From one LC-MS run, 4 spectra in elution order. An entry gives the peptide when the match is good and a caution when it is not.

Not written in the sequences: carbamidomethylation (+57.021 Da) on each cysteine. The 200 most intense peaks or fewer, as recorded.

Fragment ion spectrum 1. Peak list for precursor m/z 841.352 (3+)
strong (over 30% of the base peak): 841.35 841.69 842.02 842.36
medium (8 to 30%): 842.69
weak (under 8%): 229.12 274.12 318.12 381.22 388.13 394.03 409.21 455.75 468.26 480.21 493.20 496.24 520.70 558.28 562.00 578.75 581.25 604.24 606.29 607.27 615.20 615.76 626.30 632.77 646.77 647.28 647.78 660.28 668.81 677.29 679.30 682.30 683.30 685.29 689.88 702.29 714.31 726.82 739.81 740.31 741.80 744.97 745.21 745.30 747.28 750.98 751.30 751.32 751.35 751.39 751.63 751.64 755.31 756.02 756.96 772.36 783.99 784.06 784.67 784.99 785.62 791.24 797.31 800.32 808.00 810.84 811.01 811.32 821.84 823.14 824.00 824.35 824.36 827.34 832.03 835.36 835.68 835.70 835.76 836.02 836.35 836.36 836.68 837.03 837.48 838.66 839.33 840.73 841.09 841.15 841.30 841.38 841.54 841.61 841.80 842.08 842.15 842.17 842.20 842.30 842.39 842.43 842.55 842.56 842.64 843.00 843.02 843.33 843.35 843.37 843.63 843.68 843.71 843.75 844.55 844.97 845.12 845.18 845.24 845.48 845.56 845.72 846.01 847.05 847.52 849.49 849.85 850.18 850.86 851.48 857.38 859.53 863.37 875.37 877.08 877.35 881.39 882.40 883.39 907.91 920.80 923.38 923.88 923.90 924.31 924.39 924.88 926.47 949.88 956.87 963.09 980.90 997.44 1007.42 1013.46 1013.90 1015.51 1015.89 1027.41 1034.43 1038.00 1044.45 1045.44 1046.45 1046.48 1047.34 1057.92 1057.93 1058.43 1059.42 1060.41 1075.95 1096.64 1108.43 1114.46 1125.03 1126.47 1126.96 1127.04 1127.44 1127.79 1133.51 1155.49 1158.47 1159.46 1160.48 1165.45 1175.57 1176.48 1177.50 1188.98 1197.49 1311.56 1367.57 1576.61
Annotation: 493.20 -> y4, 677.29 -> y6 +PS, 824.36 -> y7 +F, 881.39 -> y8 +G, 1044.45 -> y9 +Y, 1159.46 -> y10 +D, 615.76 -> y11²⁺ +A, 1367.57 -> y12 +H, 741.80 -> y13²⁺ +D, 1013.90 -> y17²⁺, 783.99 -> y20³⁺ +VHS, 409.21 -> b4, 496.24 -> b5 +S, 772.36 -> b7 +EF, 1155.49 -> b10 +MHD, 646.77 -> b11²⁺ +H, 682.30 -> b12²⁺ +A, 739.81 -> b13²⁺ +D, 849.85 -> b15²⁺ +YG, 923.38 -> b16²⁺ +F, 863.37 -> y8-H2O, 1027.41 -> y9-NH3, 381.22 -> a4, 468.26 -> a5, 835.36 -> p-H2O³⁺, 835.68 -> p-NH3³⁺, 841.35 -> p³⁺, 835.70 -> p-H2O³⁺ 13C, 923.88 -> b16²⁺ 13C, 924.39 -> b16²⁺ 13C2, 924.88 -> b16²⁺ 13C3
Candidate peptides:
1. TAVHSEFMHDHADYGFPSCEGK, 99%
Modifications: only the fixed ones
Molecular formula: C109H152N30O36S2
Observed mass: 2521.034 Da
Residues whose order the peaks leave open: T1-A2, V3-H4, E6-F7, M8-H9, P17-S18, C19-K22

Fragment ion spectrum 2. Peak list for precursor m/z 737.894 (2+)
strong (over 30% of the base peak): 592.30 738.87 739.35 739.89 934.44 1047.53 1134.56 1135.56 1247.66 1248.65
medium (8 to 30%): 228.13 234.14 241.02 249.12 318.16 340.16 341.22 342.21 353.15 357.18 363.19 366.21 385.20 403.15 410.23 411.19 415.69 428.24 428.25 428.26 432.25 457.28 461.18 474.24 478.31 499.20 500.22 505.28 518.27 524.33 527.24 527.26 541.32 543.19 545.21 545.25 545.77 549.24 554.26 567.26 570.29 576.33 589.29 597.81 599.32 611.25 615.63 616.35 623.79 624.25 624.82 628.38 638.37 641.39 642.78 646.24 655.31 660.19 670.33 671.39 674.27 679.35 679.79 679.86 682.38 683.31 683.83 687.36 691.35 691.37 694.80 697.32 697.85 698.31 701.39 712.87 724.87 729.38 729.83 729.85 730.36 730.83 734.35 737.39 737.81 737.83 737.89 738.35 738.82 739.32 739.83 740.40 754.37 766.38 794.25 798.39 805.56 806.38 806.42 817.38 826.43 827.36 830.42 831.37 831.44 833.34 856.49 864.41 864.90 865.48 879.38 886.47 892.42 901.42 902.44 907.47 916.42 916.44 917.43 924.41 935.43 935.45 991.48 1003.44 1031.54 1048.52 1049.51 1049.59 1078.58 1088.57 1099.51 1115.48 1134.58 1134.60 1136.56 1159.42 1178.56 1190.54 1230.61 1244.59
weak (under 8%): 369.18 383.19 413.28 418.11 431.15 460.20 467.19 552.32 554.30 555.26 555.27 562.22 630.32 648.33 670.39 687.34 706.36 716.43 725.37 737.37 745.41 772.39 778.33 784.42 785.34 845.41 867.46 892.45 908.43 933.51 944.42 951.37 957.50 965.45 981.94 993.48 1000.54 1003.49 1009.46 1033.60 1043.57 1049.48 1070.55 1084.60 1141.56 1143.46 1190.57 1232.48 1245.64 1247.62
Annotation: 234.14 -> y2 +SK, 363.19 -> y3 +E, 592.30 -> y5 +TQ, 691.37 -> y6 +V, 806.38 -> y7 +D, 934.44 -> y8 +Q, 1047.53 -> y9 +I, 1134.56 -> y10 +S, 1247.66 -> y11 +L, 228.13 -> b2 +VQ, 341.22 -> b3 +L, 428.26 -> b4 +S, 784.42 -> b7 +IQD, 916.44 -> y8-H2O, 917.43 -> y8-NH3, 1230.61 -> y11-NH3, 679.35 -> y12-H2O²⁺, 410.23 -> b4-H2O, 865.48 -> b8-H2O, 729.38 -> p-NH3²⁺, 737.89 -> p²⁺, 357.18 -> internal IQD
Candidate peptides:
1. VQLSIQDVTQESK, 99%
Modifications: none
Molecular formula: C62H107N17O24
Observed mass: 1473.773 Da
Residues whose order the peaks leave open: V1-Q2, T9-Q10, S12-K13

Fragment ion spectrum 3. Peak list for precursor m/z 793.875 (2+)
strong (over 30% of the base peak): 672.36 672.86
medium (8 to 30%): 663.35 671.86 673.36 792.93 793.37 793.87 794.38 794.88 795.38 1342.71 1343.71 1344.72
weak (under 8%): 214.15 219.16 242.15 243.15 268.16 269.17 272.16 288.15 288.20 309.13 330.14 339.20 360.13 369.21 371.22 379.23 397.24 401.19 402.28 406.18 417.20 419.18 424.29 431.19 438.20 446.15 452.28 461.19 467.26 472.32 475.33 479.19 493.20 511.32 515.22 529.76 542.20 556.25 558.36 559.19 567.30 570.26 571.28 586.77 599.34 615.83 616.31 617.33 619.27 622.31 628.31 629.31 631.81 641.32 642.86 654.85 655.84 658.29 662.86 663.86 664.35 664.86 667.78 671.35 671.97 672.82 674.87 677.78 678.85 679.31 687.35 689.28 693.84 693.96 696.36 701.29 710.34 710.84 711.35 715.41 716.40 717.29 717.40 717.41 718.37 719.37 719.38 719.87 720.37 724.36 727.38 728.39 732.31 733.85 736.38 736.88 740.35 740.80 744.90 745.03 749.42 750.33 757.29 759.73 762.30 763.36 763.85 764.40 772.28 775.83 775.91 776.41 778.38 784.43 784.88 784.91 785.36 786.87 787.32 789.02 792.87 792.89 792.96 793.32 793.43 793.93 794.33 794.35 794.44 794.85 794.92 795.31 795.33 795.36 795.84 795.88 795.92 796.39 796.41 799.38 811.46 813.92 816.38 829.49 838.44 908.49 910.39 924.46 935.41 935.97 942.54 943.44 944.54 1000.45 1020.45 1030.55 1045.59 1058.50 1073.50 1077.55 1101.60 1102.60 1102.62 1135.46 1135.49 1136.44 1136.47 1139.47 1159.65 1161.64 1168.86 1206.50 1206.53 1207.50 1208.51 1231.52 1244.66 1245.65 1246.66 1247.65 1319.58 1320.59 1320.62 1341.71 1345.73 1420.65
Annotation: 1135.46 -> y10, 1206.50 -> y11 +A, 1319.58 -> y12 +I, 268.16 -> b3 +PAV, 452.28 -> b5 +IA, 567.30 -> b6 +D, 711.35 -> b8 +SG, 943.44 -> b10-H2O, 424.29 -> a5, 785.36 -> p-NH3²⁺, 793.87 -> p²⁺, 1207.50 -> y11 13C, 1208.51 -> y11 13C2, 1320.59 -> y12 13C
Candidate peptides:
1. PAVIADSGSYFCTAK, 60%
2. another sequence or form, 40%
Observed mass: 1585.735 Da

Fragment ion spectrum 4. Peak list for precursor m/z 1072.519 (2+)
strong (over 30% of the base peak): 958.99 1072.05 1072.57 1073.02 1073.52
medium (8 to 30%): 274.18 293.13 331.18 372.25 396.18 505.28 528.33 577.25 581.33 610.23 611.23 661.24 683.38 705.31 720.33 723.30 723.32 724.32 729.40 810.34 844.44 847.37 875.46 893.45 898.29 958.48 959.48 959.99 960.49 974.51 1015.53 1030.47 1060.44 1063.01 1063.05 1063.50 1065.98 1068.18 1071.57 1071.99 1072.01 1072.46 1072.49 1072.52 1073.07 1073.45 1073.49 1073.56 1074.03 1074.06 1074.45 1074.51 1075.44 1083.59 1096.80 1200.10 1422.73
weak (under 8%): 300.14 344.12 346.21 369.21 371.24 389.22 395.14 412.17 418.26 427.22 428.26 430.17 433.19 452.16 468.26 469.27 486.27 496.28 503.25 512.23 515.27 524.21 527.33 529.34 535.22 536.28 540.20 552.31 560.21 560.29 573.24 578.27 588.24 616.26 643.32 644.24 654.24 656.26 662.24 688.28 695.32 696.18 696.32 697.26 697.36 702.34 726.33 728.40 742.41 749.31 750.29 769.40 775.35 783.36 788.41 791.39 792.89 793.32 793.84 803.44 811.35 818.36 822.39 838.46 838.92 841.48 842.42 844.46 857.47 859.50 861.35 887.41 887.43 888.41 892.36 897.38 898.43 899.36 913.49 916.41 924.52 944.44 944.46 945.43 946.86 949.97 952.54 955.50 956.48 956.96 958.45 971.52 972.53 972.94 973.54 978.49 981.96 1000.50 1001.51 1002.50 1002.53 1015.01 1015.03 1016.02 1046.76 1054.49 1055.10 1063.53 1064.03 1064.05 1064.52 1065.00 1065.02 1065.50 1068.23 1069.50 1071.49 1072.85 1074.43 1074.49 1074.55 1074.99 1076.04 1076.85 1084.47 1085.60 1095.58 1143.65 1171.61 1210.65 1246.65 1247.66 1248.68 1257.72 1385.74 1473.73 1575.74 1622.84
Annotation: 581.33 -> y5, 728.40 -> y6 +F, 841.48 -> y7 +I, 1083.59 -> y10 +GGQ, 1246.65 -> y11 +Y, 956.48 -> y17²⁺, 395.14 -> b3 +ACY, 610.23 -> b5 +QS, 723.32 -> b6 +I, 810.34 -> b7 +S, 897.38 -> b8 +S, 1060.44 -> b9 +Y, 702.34 -> y13-NH3²⁺, 705.31 -> b6-H2O, 793.32 -> b7-NH3, 695.32 -> a6, 1063.01 -> p-H2O²⁺, 1063.50 -> p-NH3²⁺, 611.23 -> b5 13C, 696.32 -> a6 13C, 724.32 -> b6 13C, 811.35 -> b7 13C
Candidate peptides:
1. ACYQSISSYGGQIFYLGTK with an M+1 precursor, 70%
2. another sequence or form, 30%
Observed mass: 2143.023 Da (M+1 peak)

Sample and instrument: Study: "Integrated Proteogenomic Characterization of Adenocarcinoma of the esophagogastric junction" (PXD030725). Source organism: Homo sapiens. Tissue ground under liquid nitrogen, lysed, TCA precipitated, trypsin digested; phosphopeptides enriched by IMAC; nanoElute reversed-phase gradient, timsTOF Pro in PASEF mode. Experimental condition: material: esophagogastric junction tissue. The digestion used trypsin.